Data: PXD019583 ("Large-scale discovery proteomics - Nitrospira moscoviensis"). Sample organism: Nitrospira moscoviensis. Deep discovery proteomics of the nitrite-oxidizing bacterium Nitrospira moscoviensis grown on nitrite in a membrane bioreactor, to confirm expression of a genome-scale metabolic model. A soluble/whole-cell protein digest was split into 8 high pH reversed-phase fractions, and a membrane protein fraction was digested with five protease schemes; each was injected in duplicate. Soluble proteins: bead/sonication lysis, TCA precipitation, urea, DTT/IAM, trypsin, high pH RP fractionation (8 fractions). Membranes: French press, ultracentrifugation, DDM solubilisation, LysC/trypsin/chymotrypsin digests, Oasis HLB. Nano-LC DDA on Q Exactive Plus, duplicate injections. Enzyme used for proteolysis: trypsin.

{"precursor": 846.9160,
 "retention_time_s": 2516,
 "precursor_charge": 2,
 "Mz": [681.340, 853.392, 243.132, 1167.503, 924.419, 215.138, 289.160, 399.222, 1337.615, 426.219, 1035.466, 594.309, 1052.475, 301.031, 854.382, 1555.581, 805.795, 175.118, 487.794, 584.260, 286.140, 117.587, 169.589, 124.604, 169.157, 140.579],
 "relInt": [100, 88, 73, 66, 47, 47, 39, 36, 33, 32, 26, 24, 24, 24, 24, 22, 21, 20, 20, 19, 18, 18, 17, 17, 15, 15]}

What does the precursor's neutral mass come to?
1691.817 Da. Working: subtract the proton mass 1.00728 from the m/z, then multiply by 2.

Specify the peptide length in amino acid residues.
The peptide has 16 residues.

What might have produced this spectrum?
LELGLDQAGDSPAHNR
Reliability: 99%

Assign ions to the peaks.
175.118 is y1 +R | 289.160 is y2 +N | 426.219 is y3 +H | 594.309 is y5 +PA | 681.340 is y6 +S | 853.392 is y8 +GD | 924.419 is y9 +A | 1052.475 is y10 +Q | 1167.503 is y11 +D | 584.260 is y11++ | 1337.615 is y13 +GL | 243.132 is b2 +LE | 1035.466 is y10-NH3 | 215.138 is a2 | 286.140 is internal GLD | 399.222 is internal LGLD

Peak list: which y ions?
y1, y2, y3, y5, y6, y8, y9, y10, y11 and y13.